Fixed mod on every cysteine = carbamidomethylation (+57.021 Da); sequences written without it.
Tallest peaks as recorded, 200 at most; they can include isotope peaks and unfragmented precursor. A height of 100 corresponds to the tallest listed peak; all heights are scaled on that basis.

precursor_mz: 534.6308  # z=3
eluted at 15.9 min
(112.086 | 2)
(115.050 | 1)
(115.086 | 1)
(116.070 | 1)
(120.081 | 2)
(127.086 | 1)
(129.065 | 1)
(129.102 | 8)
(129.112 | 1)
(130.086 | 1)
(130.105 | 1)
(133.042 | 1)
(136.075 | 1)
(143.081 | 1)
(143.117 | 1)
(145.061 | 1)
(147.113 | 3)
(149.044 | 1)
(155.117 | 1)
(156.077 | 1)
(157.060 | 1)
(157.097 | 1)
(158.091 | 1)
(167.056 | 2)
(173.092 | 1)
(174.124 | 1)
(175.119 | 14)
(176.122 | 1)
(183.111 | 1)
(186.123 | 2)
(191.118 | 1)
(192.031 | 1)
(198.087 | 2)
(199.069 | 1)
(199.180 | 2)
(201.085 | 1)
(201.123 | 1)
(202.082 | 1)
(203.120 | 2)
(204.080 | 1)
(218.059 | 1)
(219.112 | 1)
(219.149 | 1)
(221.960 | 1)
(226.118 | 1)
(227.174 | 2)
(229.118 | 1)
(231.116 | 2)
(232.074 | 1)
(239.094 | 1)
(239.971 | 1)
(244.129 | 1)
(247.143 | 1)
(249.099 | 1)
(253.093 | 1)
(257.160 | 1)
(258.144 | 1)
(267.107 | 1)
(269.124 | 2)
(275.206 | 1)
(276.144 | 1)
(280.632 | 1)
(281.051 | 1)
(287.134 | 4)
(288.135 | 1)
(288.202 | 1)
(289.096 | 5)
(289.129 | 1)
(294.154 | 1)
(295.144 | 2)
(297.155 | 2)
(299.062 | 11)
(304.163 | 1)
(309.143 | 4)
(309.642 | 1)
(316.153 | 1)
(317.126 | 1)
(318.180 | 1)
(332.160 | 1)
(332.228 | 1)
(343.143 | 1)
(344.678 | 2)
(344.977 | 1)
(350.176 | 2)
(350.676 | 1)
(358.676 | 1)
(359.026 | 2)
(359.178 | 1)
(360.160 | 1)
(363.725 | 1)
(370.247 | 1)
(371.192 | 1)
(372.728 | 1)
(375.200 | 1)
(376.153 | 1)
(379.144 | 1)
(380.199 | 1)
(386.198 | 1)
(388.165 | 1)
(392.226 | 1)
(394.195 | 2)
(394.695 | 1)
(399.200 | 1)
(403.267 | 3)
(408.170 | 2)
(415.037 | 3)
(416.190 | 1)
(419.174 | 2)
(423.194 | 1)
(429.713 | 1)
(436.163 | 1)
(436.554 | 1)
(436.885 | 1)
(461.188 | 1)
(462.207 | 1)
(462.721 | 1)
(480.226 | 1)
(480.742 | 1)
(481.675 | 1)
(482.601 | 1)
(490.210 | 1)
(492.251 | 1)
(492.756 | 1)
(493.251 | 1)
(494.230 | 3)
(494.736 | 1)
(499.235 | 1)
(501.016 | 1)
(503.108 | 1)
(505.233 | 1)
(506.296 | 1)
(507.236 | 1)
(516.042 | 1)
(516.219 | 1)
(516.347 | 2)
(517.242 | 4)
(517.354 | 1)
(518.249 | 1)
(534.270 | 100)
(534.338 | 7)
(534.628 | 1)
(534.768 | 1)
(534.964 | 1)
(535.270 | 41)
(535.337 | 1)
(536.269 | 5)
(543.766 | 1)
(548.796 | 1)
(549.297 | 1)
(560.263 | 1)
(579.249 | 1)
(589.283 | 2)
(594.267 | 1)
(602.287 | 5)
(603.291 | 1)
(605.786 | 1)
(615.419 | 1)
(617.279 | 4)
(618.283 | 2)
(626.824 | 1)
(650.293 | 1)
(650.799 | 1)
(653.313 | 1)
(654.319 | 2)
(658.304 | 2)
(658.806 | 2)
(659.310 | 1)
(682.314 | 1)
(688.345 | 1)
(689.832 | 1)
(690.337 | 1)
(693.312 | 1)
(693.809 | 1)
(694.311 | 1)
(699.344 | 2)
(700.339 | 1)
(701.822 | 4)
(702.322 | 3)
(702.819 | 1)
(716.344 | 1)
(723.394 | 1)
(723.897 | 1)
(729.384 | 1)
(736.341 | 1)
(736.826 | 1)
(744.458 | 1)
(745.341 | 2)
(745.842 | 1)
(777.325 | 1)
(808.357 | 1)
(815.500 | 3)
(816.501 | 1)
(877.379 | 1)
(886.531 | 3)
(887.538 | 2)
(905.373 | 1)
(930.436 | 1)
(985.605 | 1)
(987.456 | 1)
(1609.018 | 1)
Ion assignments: a(2) 129.102, b(6)^2 309.143, b(6) 617.279, y(8) 815.500, y(9) 886.531, y(4) 403.267, b(10)^2 494.230, y(1) 147.113, y(5) 516.347, a(6) 589.283, y(9)+i 887.538, b(8)^2 394.195, b(6)+i 618.283, y(1)-NH3 130.086, y(6) 615.419, b(7)^2 358.676, y(8)+i 816.501, y(7) 744.458, b(9)^2 429.713, b(10)^2+i 494.736, y(3) 332.228, internal AGK 257.160, b(6)^2+i 309.642, internal HEGH 461.188, b(8)^2+i 394.695, b(7)^2+i 359.178, b(11)^2 543.766, b(3) 294.154, b(5)-H2O 462.207, y(14)^2+i 723.897, b(7) 716.344, b(10) 987.456, internal VAAE 371.192, y(14)^3 482.601, y(14)^2 723.394, a(2)+i 130.105, b(4) 423.194, b(2) 157.097, prec^3+i 534.964, y(5)+i 517.354, b(3)-H2O 276.144, y(7)^2 372.728, b(13)-H2O^2 626.824, b(5) 480.226, prec^3 534.628, a(7) 688.345, y(2) 275.206, y(7)-H2O^2 363.725, y(10) 985.605
Candidates: {"GVHEGHVAAEVIAGKK": "confident"}
Modifications: none | Cleavages seen: 14 of 15 | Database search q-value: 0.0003 | Precursor neutral mass: 1600.871 Da | Residues whose order the peaks leave open: G1-V2

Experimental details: The proteins underwent trypsin digestion. MS/MS fragmentation: HCD.